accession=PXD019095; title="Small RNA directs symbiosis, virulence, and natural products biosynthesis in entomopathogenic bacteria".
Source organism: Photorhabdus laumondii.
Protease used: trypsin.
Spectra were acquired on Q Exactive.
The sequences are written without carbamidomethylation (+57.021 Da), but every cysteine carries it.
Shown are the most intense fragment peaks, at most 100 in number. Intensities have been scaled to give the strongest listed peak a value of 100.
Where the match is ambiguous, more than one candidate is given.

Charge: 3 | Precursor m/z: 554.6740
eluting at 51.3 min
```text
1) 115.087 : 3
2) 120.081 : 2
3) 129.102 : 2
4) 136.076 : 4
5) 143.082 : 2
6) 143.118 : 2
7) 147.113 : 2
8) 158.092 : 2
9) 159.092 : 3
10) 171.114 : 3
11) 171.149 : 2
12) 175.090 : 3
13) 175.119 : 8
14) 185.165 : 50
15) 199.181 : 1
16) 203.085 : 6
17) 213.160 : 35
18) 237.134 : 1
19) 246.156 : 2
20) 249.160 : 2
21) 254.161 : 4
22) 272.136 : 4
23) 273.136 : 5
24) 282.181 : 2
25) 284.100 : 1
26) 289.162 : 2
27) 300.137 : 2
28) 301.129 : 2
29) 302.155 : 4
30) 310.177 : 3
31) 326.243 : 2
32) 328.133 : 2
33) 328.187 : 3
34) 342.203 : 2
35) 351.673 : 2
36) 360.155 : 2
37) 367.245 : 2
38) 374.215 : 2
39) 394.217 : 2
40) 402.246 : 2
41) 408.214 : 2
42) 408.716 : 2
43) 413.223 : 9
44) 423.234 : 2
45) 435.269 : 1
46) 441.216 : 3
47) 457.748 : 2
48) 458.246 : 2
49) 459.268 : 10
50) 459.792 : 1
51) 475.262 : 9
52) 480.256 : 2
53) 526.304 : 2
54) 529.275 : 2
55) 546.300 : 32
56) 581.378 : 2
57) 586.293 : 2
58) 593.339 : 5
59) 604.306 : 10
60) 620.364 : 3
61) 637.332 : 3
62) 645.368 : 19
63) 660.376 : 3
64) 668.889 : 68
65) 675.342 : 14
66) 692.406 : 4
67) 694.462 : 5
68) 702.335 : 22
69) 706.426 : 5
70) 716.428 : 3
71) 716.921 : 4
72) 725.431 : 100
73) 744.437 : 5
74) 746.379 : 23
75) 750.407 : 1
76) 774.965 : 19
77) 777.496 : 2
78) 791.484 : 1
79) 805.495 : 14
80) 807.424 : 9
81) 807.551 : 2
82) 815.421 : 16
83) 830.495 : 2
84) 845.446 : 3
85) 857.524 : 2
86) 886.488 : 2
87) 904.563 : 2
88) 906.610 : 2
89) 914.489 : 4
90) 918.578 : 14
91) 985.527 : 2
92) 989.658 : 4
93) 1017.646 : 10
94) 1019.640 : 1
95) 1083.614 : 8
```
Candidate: LVLPRPEIVVSGINR (prob. 0.99)
Mods: none
Elemental formula: C75H132N22O20
Calculated mass: 1660.9988 Da
Mass error: +0.8 ppm
Explained intensity: 66%
Cleavages seen: 13 of 14
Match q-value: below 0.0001
From protein: 5'/3'-nucleotidase SurE (surE, Q7N8K4)
Residues: 80-94
Species: Photorhabdus laumondii
Stretches of unproven order: P6-E7
Fragment annotation:
175.119,y1+
289.162,y2+
402.246,y3+
459.268,y4+
546.300,y5+
645.368,y6+
744.437,y7+
857.524,y8+
1083.614,y10+
620.364,y11++
668.889,y12++
725.431,y13++
774.965,y14++
213.160,b2+
326.243,b3+
805.495,b7+
918.578,b8+
459.792,b8++
1017.646,b9+
158.092,y1-NH3+
272.136,y2-NH3+
529.275,y5-NH3+
660.376,y12-NH3++
716.428,y13-H2O++
716.921,y13-NH3++
185.165,a2+
777.496,a7+
989.658,a9+
143.118,internal GI-CO
171.114,internal GI
254.161,internal PR
342.203,internal EIV
367.245,internal LPR
480.256,internal PRPE
593.339,internal PRPEI
692.406,internal PRPEIV
Likely co-fragmented peptide: WRPFDIVAAETQAR (3+, m/z 553.96): y2+ 246.156, y3+ 374.215, y4+ 475.262, y5+ 604.306, y6+ 675.342, b5+ 702.335, y7+ 746.379, b6+ 815.421, y8+ 845.446, b7+ 914.489, b8+ 985.527